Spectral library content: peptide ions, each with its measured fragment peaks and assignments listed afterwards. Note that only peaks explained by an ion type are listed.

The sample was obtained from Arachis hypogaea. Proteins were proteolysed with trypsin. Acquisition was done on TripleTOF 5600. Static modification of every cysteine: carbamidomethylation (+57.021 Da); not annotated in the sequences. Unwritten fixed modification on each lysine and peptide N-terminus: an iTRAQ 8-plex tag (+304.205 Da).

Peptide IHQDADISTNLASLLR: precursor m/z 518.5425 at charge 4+
<peaks>
110.071 [20] = immonium H
158.092 [7] = y1-17
173.128 [9] = int(IS-28)
175.120 [24] = y1
201.124 [9] = int(IS)
244.092 [6] = int(QD)
266.127 [4] = int(HQ)
271.179 [17] = y2-17
272.160 [4] = int(LAS)
278.179 [4] = b2^2+
288.203 [9] = y2
305.214 [15] = cleaved tag
390.296 [6] = a1
418.298 [57] = b1
483.751 [5] = b6-18^2+
484.248 [6] = b6-17^2+
488.321 [77] = y4
527.363 [7] = a2
541.339 [5] = y5-18
549.299 [10] = b7^2+
555.357 [24] = b2
559.358 [78] = y5
672.437 [16] = y6
683.411 [9] = b3
769.445 [4] = y7-17
781.416 [6] = b4-17
798.440 [25] = b4
869.478 [13] = b5
984.507 [100] = b6
1166.618 [19] = b8-18
1184.616 [8] = b8
1267.673 [4] = b9-18
1381.702 [4] = b10-18
</peaks>
Reliability: high

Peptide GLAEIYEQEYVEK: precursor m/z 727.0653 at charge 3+
<peaks>
136.076 [100] = immonium Y
305.209 [44] = cleaved tag
451.316 [74] = y1
475.326 [30] = b2
546.349 [31] = b3
562.337 [28] = y2-18
675.387 [40] = b4
679.422 [20] = y3
721.385 [23] = parent-17^3+
788.471 [35] = b5
</peaks>
Reliability: high

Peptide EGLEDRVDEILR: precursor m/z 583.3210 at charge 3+
<peaks>
102.055 [6] = immonium E
112.087 [7] = immonium R-17
158.092 [15] = y1-17
175.118 [60] = y1
271.177 [13] = y2-17
288.203 [8] = y2
401.292 [11] = y3
434.261 [20] = b1
491.275 [24] = b2
500.244 [6] = int(EDRV)
530.321 [15] = y4
604.351 [12] = b3
645.354 [13] = y5
733.396 [9] = b4
744.415 [10] = y6
848.442 [10] = b5
900.524 [14] = y7
1015.543 [13] = y8
1218.632 [21] = b8
1314.706 [16] = y11
1319.669 [8] = a9
1347.662 [21] = b9
1443.740 [16] = b10-17
1460.766 [7] = b10
1747.948 [100] = parent
</peaks>
Reliability: high

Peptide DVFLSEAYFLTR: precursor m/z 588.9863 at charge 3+
<peaks>
136.074 [29] = immonium Y
175.119 [20] = y1
259.138 [8] = y2-17
305.213 [13] = cleaved tag
389.247 [12] = y3
420.236 [86] = b1
491.310 [8] = a2
519.307 [100] = b2
536.310 [13] = y4
638.393 [10] = a3
666.382 [65] = b3
699.370 [19] = y5
770.427 [26] = y6
779.471 [12] = b4
899.444 [17] = y7
986.485 [33] = y8
</peaks>
Reliability: high

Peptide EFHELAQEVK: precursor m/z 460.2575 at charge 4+
<peaks>
102.054 [15] = immonium E
110.070 [69] = immonium H
434.252 [51] = b1
451.319 [100] = y1
553.331 [16] = a2
581.325 [41] = b2
690.385 [14] = a3
718.382 [20] = b3
847.425 [80] = b4
1031.542 [9] = b6
1159.606 [11] = b7
1288.662 [10] = b8
</peaks>
Reliability: fairly high